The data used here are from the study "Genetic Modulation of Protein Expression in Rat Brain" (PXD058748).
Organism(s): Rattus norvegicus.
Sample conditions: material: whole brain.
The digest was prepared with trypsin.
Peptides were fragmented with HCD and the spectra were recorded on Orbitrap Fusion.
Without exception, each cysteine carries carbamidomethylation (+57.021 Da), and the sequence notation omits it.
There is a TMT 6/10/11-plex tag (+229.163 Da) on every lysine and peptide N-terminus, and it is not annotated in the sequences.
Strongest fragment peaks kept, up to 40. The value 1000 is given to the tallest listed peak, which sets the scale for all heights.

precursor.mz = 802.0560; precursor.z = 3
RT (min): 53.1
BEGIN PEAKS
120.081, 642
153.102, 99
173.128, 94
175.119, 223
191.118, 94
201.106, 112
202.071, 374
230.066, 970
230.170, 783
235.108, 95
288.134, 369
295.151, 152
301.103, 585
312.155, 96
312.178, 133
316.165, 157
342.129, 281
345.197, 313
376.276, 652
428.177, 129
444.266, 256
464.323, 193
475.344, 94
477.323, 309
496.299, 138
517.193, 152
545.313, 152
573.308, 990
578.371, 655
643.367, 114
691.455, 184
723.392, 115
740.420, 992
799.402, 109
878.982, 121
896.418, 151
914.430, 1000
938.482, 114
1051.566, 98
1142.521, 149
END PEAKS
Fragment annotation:
m/z 175.119: y1 +R
m/z 312.178: y2 +H
m/z 496.299: y4 +AI
m/z 643.367: y5 +F
m/z 740.420: y6 +P
m/z 345.197: b1 +D
m/z 444.266: b2 +V
m/z 573.308: b3 +E
m/z 799.402: b5 +PE
m/z 914.430: b6 +D
m/z 1142.521: b8 +PM
m/z 295.151: y2-NH3
m/z 723.392: y6-NH3
m/z 938.482: y8-CH4SO
m/z 1051.566: y9-CH4SO
m/z 896.418: b6-H2O
m/z 545.313: a3
m/z 316.165: PFA internal
m/z 342.129: PED internal
m/z 120.081: F immonium
m/z 230.170: cleaved tag
Peptide call: DVEPEDPMFLM[Oxidation]DPFAIHR (prob. 0.90); else DVEPEDPM[Oxidation]FLMDPFAIHR (prob. 0.05)
Modified residues: oxidation on M11
Formula: C105[13C]4H163N24[15N]O32S2
Monoisotopic mass: 2403.1442 Da
Error: +0.8 ppm
Bond coverage: 11 of 17
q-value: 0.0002
Neutral mass: 2403.146 Da
Residues the ladder does not order: P4-E5, P7-M8, F9-D12, A15-I16